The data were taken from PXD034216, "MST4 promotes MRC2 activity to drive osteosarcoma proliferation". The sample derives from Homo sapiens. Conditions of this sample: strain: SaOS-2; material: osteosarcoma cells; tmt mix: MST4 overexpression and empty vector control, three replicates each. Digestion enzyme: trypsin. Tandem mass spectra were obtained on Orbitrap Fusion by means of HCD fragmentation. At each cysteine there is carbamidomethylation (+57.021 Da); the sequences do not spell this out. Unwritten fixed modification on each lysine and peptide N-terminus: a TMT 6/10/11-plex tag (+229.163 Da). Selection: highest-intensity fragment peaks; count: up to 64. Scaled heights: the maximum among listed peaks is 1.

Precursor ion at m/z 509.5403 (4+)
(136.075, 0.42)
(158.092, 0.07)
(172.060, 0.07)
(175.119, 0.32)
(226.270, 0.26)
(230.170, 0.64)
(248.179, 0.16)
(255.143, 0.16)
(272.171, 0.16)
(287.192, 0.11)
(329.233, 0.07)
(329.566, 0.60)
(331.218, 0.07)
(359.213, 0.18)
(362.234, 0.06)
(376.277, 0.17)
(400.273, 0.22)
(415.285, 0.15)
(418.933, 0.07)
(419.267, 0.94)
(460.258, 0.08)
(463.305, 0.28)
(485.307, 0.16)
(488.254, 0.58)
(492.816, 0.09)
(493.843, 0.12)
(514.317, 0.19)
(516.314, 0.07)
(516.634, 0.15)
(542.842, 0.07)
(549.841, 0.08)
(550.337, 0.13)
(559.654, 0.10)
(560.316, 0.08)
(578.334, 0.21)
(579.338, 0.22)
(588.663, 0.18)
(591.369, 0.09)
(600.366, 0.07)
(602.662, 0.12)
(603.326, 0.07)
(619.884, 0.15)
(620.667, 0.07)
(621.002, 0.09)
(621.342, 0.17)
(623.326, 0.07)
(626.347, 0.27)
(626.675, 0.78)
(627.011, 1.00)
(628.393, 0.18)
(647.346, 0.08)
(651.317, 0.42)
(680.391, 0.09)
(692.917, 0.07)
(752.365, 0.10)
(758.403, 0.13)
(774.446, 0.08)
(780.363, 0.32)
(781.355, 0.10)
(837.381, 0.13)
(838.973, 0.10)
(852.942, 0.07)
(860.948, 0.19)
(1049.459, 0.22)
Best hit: EEYEGPN[Deamidated]KKPR (prob. 98%)
Modifications: deamidation on N7; Calculated monoisotopic mass: 2034.1354 Da; Precursor mass error: -1.6 ppm; Share of listed intensity explained: 52%; Bond coverage: 8 of 10; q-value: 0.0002; Source protein: Splicing factor, proline- and glutamine-rich (SFPQ, P23246); Protein's organism: Homo sapiens; Neutral mass: 2034.132 Da; Residues the ladder does not order: P6-N7
Ions assigned:
(136.075, 0.42) [Imm-Y]
(158.092, 0.07) [y1-NH3]
(172.060, 0.07) [?]
(175.119, 0.32) [y1]
(226.270, 0.26) [?]
(230.170, 0.64) [cleaved tag]
(248.179, 0.16) [?]
(255.143, 0.16) [y2-NH3]
(272.171, 0.16) [y2]
(287.192, 0.11) [?]
(329.233, 0.07) [?]
(329.566, 0.60) [y4^3]
(331.218, 0.07) [a1]
(359.213, 0.18) [b1]
(362.234, 0.06) [?]
(376.277, 0.17) [?]
(400.273, 0.22) [?]
(415.285, 0.15) [?]
(418.933, 0.07) [?]
(419.267, 0.94) [y7^3]
(460.258, 0.08) [a2]
(463.305, 0.28) [?]
(485.307, 0.16) [?]
(488.254, 0.58) [b2]
(492.816, 0.09) [?]
(493.843, 0.12) [y4^2]
(514.317, 0.19) [?]
(516.314, 0.07) [?]
(516.634, 0.15) [y9^3]
(542.842, 0.07) [y5-NH3^2]
(549.841, 0.08) [?]
(550.337, 0.13) [?]
(559.654, 0.10) [y10^3]
(560.316, 0.08) [?]
(578.334, 0.21) [?]
(579.338, 0.22) [?]
(588.663, 0.18) [b9^3]
(591.369, 0.09) [y6-NH3^2]
(600.366, 0.07) [?]
(602.662, 0.12) [?]
(603.326, 0.07) [?]
(619.884, 0.15) [y7-NH3^2]
(620.667, 0.07) [?]
(621.002, 0.09) [?]
(621.342, 0.17) [?]
(623.326, 0.07) [a3]
(626.347, 0.27) [?]
(626.675, 0.78) [?]
(627.011, 1.00) [?]
(628.393, 0.18) [y7^2]
(647.346, 0.08) [?]
(651.317, 0.42) [b3]
(680.391, 0.09) [?]
(692.917, 0.07) [y8^2]
(752.365, 0.10) [a4]
(758.403, 0.13) [?]
(774.446, 0.08) [y9^2]
(780.363, 0.32) [b4]
(781.355, 0.10) [?]
(837.381, 0.13) [b5]
(838.973, 0.10) [y10^2]
(852.942, 0.07) [?]
(860.948, 0.19) [?]
(1049.459, 0.22) [b7]